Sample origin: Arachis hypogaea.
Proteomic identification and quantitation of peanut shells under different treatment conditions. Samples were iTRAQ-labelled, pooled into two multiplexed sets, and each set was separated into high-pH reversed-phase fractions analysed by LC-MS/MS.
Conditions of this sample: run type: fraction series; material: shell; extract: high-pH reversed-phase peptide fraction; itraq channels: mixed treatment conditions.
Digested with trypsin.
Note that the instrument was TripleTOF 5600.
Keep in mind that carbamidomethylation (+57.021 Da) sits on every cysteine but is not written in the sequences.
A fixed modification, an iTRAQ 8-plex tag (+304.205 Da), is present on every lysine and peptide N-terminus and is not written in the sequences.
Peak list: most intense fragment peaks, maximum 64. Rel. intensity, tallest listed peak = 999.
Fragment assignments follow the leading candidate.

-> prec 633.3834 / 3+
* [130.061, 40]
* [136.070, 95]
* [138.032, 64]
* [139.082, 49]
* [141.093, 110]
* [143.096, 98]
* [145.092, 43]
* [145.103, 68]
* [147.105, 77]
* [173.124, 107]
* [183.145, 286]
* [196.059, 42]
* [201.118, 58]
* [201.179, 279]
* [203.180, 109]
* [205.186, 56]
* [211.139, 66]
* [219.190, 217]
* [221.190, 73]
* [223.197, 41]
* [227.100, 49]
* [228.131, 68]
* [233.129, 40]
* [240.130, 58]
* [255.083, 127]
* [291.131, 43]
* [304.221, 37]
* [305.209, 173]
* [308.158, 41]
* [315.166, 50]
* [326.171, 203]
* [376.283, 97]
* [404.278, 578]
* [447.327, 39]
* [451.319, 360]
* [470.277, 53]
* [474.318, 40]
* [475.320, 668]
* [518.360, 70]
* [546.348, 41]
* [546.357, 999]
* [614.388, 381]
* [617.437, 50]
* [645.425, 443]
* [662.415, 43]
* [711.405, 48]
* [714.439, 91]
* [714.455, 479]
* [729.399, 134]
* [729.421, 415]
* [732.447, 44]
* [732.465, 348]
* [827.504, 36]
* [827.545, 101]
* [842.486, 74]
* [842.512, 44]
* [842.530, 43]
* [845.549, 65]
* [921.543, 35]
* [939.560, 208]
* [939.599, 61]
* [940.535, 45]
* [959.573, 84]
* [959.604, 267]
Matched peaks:
  451.319 y1 +K
  614.388 y2 +Y
  729.399 y3 +D
  842.486 y4 +I
  939.560 y5 +P
  470.277 y5++
  404.278 b1 +V
  475.320 b2 +A
  546.357 b3 +A
  645.425 b4 +V
  732.447 b5 +S
  845.549 b6 +L
  959.573 b7 +N
  711.405 y3-H2O
  921.543 y5-H2O
  714.439 b5-H2O
  827.545 b6-H2O
  376.283 a1
  447.327 a2
  518.360 a3
  315.166 internal-SLN
  326.171 internal-PID
First choice: VAAVSLNPIDYK (0.99)
Elemental formula: C73[13C]14H144N20[15N]2O24; Monoisotopic mass: 1897.1134 Da; Mass error: +7.9 ppm; Explained intensity: 52%; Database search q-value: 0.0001; Measured neutral mass: 1897.128 Da; Residues the ladder does not order: none